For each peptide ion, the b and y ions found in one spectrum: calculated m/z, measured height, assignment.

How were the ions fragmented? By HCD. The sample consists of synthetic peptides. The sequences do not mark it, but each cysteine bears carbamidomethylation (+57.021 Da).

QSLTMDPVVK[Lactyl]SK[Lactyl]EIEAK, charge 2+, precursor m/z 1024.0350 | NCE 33
[147.113, 10] <y_1>
[216.098, 21] <b_2>
[218.150, 15] <y_2>
[329.182, 34] <b_3>
[347.193, 9] <y_3>
[430.230, 10] <b_4>
[460.277, 12] <y_4>
[561.270, 2] <b_5>
[589.319, 14] <y_5>
[676.297, 6] <b_6>
[686.390, 10] <y_11(2+)>
[789.435, 16] <y_6>
[876.467, 43] <y_7>
[971.487, 3] <b_9>
[1076.583, 49] <y_8>
[1175.652, 33] <y_9>
[1274.720, 9] <y_10>
[1371.773, 100] <y_11>
[1486.800, 32] <y_12>
[1617.840, 14] <y_13>
[1718.888, 12] <y_14>

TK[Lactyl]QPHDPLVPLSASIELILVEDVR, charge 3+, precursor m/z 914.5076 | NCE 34
[175.119, 18] <y_1>
[274.187, 82] <y_2>
[302.171, 11] <b_2>
[389.214, 13] <y_3>
[390.188, 2] <b_6(2+)>
[430.230, 12] <b_3>
[438.714, 3] <b_7(2+)>
[495.256, 7] <b_8(2+)>
[518.257, 16] <y_4>
[544.790, 5] <b_9(2+)>
[593.317, 5] <b_10(2+)>
[617.325, 39] <y_5>
[664.341, 5] <b_5>
[693.375, 5] <b_12(2+)>
[728.893, 4] <b_13(2+)>
[730.409, 46] <y_6>
[772.409, 4] <b_14(2+)>
[779.368, 32] <b_6>
[843.493, 45] <y_7>
[893.473, 9] <b_16(2+)>
[956.578, 39] <y_8>
[989.505, 24] <b_8>
[1085.620, 63] <y_9>
[1088.573, 100] <b_9>
[1156.647, 3] <y_21(2+)>
[1198.704, 17] <y_10>
[1285.736, 25] <y_11>
[1298.710, 5] <b_11>
[1356.773, 14] <y_12>
[1443.805, 16] <y_13>
[1456.779, 3] <b_13>
[1556.889, 5] <y_14>
[1653.942, 9] <y_15>

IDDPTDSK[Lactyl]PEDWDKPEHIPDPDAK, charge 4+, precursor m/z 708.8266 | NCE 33
[147.113, 12] <y_1>
[218.150, 49] <y_2>
[229.118, 28] <b_2>
[321.658, 3] <y_6(2+)>
[333.177, 4] <y_3>
[344.145, 20] <b_3>
[430.230, 100] <y_4>
[446.730, 2] <y_8(2+)>
[511.251, 3] <y_9(2+)>
[545.257, 3] <y_5>
[559.777, 7] <y_10(2+)>
[623.825, 7] <y_11(2+)>
[642.309, 50] <y_6>
[755.393, 7] <y_7>
[774.378, 8] <y_13(2+)>
[831.892, 8] <y_14(2+)>
[892.452, 4] <y_8>
[944.939, 19] <y_16(2+)>
[1021.495, 2] <y_9>
[1118.548, 13] <y_10>
[1471.622, 2] <b_12>

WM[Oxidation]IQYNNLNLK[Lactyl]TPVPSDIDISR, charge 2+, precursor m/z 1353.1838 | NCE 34
[175.119, 30] <y_1>
[262.151, 9] <y_2>
[334.122, 33] <b_2>
[375.235, 27] <y_3>
[490.262, 10] <y_4>
[575.265, 13] <b_4>
[603.346, 39] <y_5>
[902.458, 83] <y_8>
[902.459, 83] <b_14(2+)>
[1098.579, 100] <y_10>
[1199.627, 60] <y_11>
[1399.743, 33] <y_12>
[1512.827, 17] <y_13>
[1626.870, 15] <y_14>
[1739.954, 14] <y_15>
[1968.040, 9] <y_17>

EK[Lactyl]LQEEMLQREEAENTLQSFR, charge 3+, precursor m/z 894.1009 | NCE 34
[175.119, 25] <y_1>
[322.187, 4] <y_2>
[330.166, 56] <b_2>
[409.219, 8] <y_3>
[443.250, 17] <b_3>
[537.278, 10] <y_4>
[571.309, 3] <b_4>
[650.362, 6] <y_5>
[740.363, 9] <y_12(2+)>
[751.410, 13] <y_6>
[804.392, 18] <y_13(2+)>
[860.934, 27] <y_14(2+)>
[865.453, 19] <y_7>
[926.455, 40] <y_15(2+)>
[990.976, 51] <y_16(2+)>
[994.495, 11] <y_8>
[1055.497, 74] <y_17(2+)>
[1065.532, 24] <y_9>
[1119.526, 83] <y_18(2+)>
[1176.068, 100] <y_19(2+)>
[1194.575, 12] <y_10>
[1323.618, 13] <y_11>

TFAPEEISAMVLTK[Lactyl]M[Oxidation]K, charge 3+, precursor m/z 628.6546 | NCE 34
[147.113, 73] <y_1>
[249.123, 78] <b_2>
[294.148, 46] <y_2>
[320.160, 31] <b_3>
[494.264, 37] <y_3>
[595.312, 97] <y_4>
[675.298, 23] <b_6>
[708.396, 100] <y_5>
[807.464, 46] <y_6>
[818.420, 23] <y_14(2+)>
[938.505, 43] <y_7>
[1096.574, 26] <y_9>

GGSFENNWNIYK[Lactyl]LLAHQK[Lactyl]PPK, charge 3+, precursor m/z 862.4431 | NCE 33
[115.050, 1] <b_2>
[147.113, 6] <y_1>
[171.113, 1] <y_3(2+)>
[202.082, 11] <b_3>
[244.166, 20] <y_2>
[341.218, 100] <y_3>
[349.151, 2] <b_4>
[403.730, 3] <y_6(2+)>
[439.248, 2] <y_7(2+)>
[478.193, 3] <b_5>
[495.790, 2] <y_8(2+)>
[541.334, 12] <y_4>
[592.236, 2] <b_6>
[652.390, 6] <y_10(2+)>
[669.393, 7] <y_5>
[706.279, 2] <b_7>
[733.922, 14] <y_11(2+)>
[790.464, 8] <y_12(2+)>
[806.452, 16] <y_6>
[847.485, 18] <y_13(2+)>
[877.489, 22] <y_7>
[940.525, 10] <y_14(2+)>
[990.573, 20] <y_8>
[997.547, 5] <y_15(2+)>
[1054.568, 8] <y_16(2+)>
[1103.657, 16] <y_9>
[1119.089, 5] <y_17(2+)>
[1192.624, 1] <y_18(2+)>
[1303.773, 12] <y_10>
[1466.837, 19] <y_11>
[1579.921, 5] <y_12>
[1693.964, 3] <y_13>